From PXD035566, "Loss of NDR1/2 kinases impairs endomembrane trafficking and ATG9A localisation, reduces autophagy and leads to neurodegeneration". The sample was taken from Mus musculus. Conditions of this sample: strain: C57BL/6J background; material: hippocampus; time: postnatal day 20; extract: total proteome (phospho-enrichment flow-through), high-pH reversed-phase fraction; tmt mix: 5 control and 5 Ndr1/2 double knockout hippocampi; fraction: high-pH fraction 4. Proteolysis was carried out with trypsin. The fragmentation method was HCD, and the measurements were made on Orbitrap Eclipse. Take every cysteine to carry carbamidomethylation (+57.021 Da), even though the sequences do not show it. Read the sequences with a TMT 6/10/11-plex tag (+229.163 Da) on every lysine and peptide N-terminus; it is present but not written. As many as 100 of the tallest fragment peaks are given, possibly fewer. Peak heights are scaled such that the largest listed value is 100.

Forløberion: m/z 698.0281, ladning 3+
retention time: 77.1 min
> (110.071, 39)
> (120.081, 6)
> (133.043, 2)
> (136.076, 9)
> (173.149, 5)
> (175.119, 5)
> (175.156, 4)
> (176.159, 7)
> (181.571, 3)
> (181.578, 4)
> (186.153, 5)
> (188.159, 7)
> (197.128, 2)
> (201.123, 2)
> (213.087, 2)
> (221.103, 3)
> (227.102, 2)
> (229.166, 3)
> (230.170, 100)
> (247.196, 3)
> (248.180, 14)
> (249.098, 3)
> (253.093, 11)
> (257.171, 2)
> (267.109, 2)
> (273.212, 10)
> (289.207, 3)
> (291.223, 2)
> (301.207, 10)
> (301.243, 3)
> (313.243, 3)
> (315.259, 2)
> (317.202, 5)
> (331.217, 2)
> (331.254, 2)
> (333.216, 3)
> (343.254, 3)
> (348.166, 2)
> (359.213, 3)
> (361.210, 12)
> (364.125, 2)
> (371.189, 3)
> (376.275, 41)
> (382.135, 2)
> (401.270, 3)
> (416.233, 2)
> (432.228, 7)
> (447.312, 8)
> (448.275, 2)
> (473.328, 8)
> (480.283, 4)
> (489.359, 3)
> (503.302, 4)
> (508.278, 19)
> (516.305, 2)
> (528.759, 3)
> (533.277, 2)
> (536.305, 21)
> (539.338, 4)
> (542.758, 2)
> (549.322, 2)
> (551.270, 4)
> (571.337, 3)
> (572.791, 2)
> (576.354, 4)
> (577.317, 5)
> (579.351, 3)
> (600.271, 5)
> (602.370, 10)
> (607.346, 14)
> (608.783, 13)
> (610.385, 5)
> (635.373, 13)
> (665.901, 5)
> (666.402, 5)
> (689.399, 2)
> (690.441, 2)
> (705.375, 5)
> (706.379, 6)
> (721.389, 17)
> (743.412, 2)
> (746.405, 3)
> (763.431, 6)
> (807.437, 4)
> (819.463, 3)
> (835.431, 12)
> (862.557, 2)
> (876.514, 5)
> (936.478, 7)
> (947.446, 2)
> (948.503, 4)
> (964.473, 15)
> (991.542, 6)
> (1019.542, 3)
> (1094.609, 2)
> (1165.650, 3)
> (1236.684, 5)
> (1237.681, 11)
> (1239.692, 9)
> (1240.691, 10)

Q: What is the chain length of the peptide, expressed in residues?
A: Length: 13 residues.

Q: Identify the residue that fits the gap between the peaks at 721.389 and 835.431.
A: The spacing comes out at 114.042. That corresponds to asparagine (N), residue mass 114.043.

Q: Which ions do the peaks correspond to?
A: [(110.071, "H immonium"), (120.081, "F immonium"), (133.043, "C(cam) immonium"), (230.170, "tag ion"), (333.216, "a1"), (361.210, "b1"), (364.125, "internal EHD-H2O"), (376.275, "y1"), (382.135, "internal EHD"), (480.283, "a2"), (508.278, "b2"), (536.305, "y2"), (542.758, "b7-NH3++"), (551.270, "b7++"), (579.351, "a3"), (600.271, "b8-NH3++"), (607.346, "b3"), (608.783, "b8++"), (635.373, "y3"), (721.389, "b4"), (746.405, "y4-NH3"), (763.431, "y4"), (807.437, "a5"), (835.431, "b5"), (876.514, "y5"), (936.478, "a6"), (947.446, "b6-NH3"), (964.473, "b6"), (991.542, "y6")]

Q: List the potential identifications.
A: MFVNNEHDLQVCK
Conf.: very strong, 99%